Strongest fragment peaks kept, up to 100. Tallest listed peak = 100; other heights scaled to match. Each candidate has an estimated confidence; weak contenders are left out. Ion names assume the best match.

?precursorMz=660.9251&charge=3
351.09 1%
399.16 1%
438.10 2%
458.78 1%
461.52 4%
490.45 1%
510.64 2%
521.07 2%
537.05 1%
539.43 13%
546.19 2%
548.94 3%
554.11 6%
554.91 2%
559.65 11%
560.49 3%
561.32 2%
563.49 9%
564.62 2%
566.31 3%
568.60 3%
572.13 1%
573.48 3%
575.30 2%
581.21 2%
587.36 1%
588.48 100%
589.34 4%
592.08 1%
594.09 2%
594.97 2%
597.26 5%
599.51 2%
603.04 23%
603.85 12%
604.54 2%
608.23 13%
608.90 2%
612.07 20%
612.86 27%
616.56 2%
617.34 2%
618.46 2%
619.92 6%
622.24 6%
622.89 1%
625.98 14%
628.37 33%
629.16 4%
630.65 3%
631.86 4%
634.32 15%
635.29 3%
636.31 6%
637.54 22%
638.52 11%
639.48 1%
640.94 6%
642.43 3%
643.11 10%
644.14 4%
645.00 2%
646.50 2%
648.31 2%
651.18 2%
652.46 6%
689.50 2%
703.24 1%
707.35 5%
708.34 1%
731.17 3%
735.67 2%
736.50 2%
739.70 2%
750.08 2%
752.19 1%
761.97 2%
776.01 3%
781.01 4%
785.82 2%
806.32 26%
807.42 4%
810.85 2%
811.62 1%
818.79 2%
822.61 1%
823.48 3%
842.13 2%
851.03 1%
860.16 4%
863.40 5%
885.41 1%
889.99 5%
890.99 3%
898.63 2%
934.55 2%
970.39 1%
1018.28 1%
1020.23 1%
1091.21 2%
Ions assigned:
559.65: y_9++
588.48: y_10++ +G
637.54: y_11++ +V
707.35: b_5
863.40: b_7 +VG
539.43: y_10-H3PO4++
810.85: y_14-H3PO4++
806.32: b_6 or b_14-H3PO4++
628.37: precursor-H3PO4+++
708.34: b_5 isotope
Best match: YVEEWVGPGS(ph)PM(ox)NS(ph)PR
Certainty: 90%
Other candidates: -
Theoretical neutral mass: 1979.7526 Da; Precursor mass error: +0.4 ppm; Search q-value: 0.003; Neutral mass: 1979.753 Da; Stretches of unproven order: Y1-W5, P8-R16

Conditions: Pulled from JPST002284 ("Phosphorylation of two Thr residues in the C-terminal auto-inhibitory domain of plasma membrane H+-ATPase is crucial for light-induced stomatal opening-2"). The sample was sourced from Arabidopsis thaliana. enzyme=trypsin. Instrument: LTQ Orbitrap. Fragments were measured at unit resolution, so match them within 0.5 m/z.